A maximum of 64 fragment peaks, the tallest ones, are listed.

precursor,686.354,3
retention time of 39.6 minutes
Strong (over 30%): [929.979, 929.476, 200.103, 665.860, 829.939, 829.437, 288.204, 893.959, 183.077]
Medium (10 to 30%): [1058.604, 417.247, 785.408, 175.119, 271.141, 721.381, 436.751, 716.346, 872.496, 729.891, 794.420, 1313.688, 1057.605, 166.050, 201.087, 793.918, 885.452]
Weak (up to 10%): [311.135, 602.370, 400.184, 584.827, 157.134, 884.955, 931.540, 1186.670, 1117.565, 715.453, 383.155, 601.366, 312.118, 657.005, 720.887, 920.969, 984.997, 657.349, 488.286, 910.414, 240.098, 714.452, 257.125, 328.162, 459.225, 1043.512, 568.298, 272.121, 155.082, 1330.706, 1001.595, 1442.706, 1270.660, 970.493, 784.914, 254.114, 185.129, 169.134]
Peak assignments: 157.134 -> AL-28 internal; 175.119 -> y1; 183.077 -> b2-17; 185.129 -> AL internal; 200.103 -> b2; 201.087 -> AE internal; 254.114 -> b3-17; 257.125 -> QQ internal; 271.141 -> b3; 288.204 -> y2; 328.162 -> AQQ internal; 383.155 -> b4-17; 400.184 -> b4; 417.247 -> y3; 436.751 -> y7^2+; 459.225 -> PVFD internal; 657.349 -> y11-17^2+; 665.860 -> y11^2+; 720.887 -> y12-18^2+; 721.381 -> y12-17^2+; 729.891 -> y12^2+; 784.914 -> y13-18^2+; 785.408 -> y13-17^2+; 793.918 -> y13^2+; 794.420 -> y13^2+ isotope; 829.437 -> y14^2+; 829.939 -> y14^2+ isotope; 872.496 -> y7; 884.955 -> y15-18^2+; 885.452 -> y15-17^2+; 893.959 -> y15^2+; 920.969 -> y16-17^2+; 929.476 -> y16^2+; 929.979 -> y16^2+ isotope; 970.493 -> y8-17; 984.997 -> y17-17^2+; 1117.565 -> y9-17; 1313.688 -> y11-17; 1330.706 -> y11
Possible identities:
- AQAEAQQPVFDALRDELR 99%
Calculated monoisotopic mass: 2056.0338 Da; Share of listed intensity explained: 81%; Backbone bonds with an ion: 10 of 17

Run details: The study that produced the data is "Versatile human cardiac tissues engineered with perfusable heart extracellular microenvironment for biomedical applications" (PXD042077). The material is from Sus scrofa domesticus. Experimental condition: material: decellularized heart extracellular matrix hydrogel. The proteins had been digested by trypsin. Spectra from Q Exactive HF, fragmentation method HCD.